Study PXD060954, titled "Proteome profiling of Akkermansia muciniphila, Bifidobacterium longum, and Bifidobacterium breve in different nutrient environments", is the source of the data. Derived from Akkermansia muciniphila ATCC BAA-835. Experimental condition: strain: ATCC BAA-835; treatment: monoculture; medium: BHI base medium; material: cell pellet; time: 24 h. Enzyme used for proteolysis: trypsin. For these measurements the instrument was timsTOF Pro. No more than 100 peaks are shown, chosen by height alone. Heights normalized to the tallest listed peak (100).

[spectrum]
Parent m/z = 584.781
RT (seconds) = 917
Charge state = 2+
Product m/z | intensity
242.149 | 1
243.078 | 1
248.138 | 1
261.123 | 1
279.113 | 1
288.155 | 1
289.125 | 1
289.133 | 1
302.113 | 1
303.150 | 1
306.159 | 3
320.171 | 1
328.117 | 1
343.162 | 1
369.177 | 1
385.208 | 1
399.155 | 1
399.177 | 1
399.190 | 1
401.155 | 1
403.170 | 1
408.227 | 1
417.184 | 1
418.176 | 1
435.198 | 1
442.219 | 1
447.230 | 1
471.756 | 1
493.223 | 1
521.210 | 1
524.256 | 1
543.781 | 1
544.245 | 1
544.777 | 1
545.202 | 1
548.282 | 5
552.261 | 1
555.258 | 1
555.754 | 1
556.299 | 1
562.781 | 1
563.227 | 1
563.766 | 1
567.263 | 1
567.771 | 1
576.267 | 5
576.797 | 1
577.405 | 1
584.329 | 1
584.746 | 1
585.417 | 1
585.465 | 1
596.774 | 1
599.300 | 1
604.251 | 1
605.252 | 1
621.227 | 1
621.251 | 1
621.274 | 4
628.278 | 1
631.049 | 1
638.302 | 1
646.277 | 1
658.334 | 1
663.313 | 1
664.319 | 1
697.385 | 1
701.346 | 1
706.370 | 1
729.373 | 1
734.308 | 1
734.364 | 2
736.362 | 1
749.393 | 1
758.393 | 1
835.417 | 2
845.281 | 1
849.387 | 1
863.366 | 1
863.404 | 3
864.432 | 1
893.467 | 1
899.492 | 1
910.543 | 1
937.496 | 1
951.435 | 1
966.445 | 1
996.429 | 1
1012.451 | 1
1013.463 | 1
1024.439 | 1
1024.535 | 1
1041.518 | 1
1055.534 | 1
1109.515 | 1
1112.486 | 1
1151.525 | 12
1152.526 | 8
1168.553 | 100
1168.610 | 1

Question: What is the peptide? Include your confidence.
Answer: RYWDIEMR - 99%

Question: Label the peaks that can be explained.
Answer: 289.133 [y(2)-17], 306.159 [y(2)], 320.171 [b(2)], 417.184 [y(3)-18], 418.176 [y(3)-17], 435.198 [y(3)], 548.282 [y(4)], 576.267 [prec-17^2], 604.251 [b(4)-17], 621.274 [b(4)], 646.277 [y(5)-17], 663.313 [y(5)], 664.319 [y(5) M+1], 734.364 [b(5)], 849.387 [y(6)], 863.404 [b(6)], 1012.451 [y(7)], 1013.463 [y(7) M+1], 1168.553 [prec]

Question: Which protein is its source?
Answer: Glutamate decarboxylase (Amuc_0372, B2UN99), residues 169 to 176.

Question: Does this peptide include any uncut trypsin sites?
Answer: 1 (after R1).

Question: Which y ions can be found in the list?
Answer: y2, y3, y4, y5, y6 and y7.

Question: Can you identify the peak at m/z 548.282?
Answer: m/z 548.282 is labelled y(4), which refers to the last 4 residues (IEMR), charge 1+.